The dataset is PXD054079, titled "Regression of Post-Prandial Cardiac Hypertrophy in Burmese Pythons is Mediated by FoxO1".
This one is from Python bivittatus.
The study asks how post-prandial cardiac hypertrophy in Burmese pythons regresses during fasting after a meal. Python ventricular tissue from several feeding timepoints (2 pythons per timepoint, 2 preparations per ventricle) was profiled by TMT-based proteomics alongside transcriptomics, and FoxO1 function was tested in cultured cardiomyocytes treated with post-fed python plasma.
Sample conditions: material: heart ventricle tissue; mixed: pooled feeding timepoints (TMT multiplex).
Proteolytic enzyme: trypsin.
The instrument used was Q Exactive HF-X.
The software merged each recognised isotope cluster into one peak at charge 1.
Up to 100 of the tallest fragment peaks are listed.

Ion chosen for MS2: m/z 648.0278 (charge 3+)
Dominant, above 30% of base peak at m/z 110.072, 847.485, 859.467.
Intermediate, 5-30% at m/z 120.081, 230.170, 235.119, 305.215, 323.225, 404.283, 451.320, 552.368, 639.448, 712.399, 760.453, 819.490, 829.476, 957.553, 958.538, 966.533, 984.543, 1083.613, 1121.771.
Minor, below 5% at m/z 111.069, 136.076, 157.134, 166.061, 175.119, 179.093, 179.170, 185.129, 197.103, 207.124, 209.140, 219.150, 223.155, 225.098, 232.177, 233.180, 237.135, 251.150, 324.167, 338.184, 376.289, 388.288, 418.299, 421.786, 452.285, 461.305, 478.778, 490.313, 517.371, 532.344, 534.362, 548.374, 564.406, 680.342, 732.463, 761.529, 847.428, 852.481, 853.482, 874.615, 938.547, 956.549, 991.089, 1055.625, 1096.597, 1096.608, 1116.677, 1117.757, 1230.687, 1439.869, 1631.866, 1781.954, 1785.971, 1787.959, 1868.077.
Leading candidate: (tmtpro)-VGADLSHVFC(cam)TK(tmtpro), high, 99%
Elemental formula: C74[13C]14H142N18[15N]4O24S | Calculated mass: 1941.0639 Da | Explained intensity: 73% | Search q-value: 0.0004 | Protein match: ATP-dependent (S)-NAD(P)H-hydrate dehydratase (NAXD, A0A9F2R4N9) | Organism: Python bivittatus | Observed mass: 1941.062 Da | Residues the ladder does not order: D4-L5
Peak labels: [(110.072, "imm(H)"), (120.081, "imm(F)"), (197.103, "internal-SH-CO"), (209.140, "internal-HV-CO"), (225.098, "internal-SH"), (237.135, "internal-HV"), (305.215, "tag ion"), (324.167, "internal-SHV"), (338.184, "internal-LSH"), (376.289, "a(1)"), (404.283, "b(1)"), (451.320, "y(1)"), (461.305, "b(2)"), (532.344, "b(3)"), (534.362, "y(2)-H2O"), (552.368, "y(2)"), (712.399, "y(3)"), (732.463, "a(5)"), (760.453, "b(5)"), (819.490, "a(6)"), (829.476, "b(6)-H2O"), (847.485, "b(6)"), (859.467, "y(4)"), (956.549, "a(7)"), (958.538, "y(5)"), (966.533, "b(7)-H2O"), (984.543, "b(7)"), (1055.625, "a(8)"), (1083.613, "b(8)"), (1230.687, "b(9)")]